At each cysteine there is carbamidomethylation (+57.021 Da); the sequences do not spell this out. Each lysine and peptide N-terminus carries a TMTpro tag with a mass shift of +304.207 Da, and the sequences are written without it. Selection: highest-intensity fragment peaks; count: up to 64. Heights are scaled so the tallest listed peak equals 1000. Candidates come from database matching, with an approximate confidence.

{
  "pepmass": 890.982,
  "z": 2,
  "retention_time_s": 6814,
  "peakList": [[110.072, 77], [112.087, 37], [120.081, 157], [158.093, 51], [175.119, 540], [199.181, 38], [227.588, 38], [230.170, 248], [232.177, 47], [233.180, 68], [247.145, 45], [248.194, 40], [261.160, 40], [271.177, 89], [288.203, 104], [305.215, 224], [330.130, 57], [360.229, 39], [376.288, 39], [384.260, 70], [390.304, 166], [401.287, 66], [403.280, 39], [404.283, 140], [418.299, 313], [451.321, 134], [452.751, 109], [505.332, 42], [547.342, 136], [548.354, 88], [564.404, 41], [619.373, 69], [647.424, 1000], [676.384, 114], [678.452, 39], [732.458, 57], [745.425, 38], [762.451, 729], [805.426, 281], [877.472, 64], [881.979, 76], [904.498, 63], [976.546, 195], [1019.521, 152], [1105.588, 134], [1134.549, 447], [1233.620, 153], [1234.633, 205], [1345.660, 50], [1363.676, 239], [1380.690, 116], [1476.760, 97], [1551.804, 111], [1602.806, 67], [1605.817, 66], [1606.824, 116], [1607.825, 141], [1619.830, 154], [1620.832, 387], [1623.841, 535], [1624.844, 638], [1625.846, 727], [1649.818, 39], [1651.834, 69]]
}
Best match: LEEEVDDVFLIR, probable, 90%
Modified residues: only the fixed ones
Theoretical neutral mass: 1779.9579 Da
Share of listed intensity explained: 59%
Backbone bonds with an ion: 11 of 11
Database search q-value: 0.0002
Protein match: G-rich sequence factor 1 (GRSF1, Q12849)
Position in protein: 142-153
Order not fixed by the main ion series: none
Matched peaks: y1 = 175.119 | y2 = 288.203 | y3 = 401.287 | y4 = 548.354 | y5 = 647.424 | y6 = 762.451 | y7 = 877.472 | y8 = 976.546 | y9 = 1105.588 | y10 = 1234.633 | y11 = 1363.676 | b1 = 418.299 | b2 = 547.342 | b3 = 676.384 | b4 = 805.426 | b5 = 904.498 | b6 = 1019.521 | b7 = 1134.549 | b8 = 1233.620 | b9 = 1380.690 | y1-NH3 = 158.093 | y2-NH3 = 271.177 | y3-NH3 = 384.260 | y6-NH3 = 745.425 | y11-H2O = 1345.660 | a1 = 390.304 | precursor-H2O++ = 881.979 | int VF = 247.145 | int FL = 261.160 | int VDD = 330.130 | int VFL = 360.229 | imm. R-NH3 = 112.087 | imm. F = 120.081 | cleaved tag = 305.215

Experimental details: Conditions of this sample: organism: Homo sapiens; influenza A virus; strain: A549; material: cells; fraction: F13. The enzyme used for digestion was trypsin. Dissociation method: HCD.